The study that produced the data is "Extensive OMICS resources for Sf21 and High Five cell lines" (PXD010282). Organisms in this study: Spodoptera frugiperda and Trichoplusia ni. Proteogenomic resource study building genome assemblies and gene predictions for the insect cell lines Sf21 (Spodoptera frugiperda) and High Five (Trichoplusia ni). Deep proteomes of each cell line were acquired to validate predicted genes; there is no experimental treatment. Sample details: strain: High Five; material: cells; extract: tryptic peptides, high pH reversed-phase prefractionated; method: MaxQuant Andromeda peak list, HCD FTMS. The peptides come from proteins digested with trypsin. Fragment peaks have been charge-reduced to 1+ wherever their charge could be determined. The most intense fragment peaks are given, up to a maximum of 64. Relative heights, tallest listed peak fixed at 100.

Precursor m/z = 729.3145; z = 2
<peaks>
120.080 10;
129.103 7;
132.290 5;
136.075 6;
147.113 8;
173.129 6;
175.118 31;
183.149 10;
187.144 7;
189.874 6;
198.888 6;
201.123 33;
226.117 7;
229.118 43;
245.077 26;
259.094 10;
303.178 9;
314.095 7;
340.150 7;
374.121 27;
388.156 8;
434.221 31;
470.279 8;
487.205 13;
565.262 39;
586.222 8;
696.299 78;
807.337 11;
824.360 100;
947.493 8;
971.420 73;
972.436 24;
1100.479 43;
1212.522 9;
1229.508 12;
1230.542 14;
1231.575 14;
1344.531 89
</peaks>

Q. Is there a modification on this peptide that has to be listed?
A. No modifications to list.

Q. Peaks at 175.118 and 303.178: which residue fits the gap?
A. Subtraction gives 128.060, which matches the residue mass of glutamine (Q) (128.059).

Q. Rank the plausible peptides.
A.
1) IDEEFQMMMQR 99%

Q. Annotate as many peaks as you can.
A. 824.36 = y6+, 1344.53 = y10+, 696.30 = y5+, 971.42 = y7+, 1100.48 = y8+, 229.12 = b2+, 565.26 = y4+, 201.12 = a2+, 175.12 = y1+, 434.22 = y3+, 374.12 = internal-DEE, 245.08 = internal-DE, 487.21 = b4+, 1229.51 = y9+, 807.34 = y6-NH3+, 259.09 = internal-EE, 120.08 = Imm-F, 303.18 = y2+, 340.15 = b3-H2O+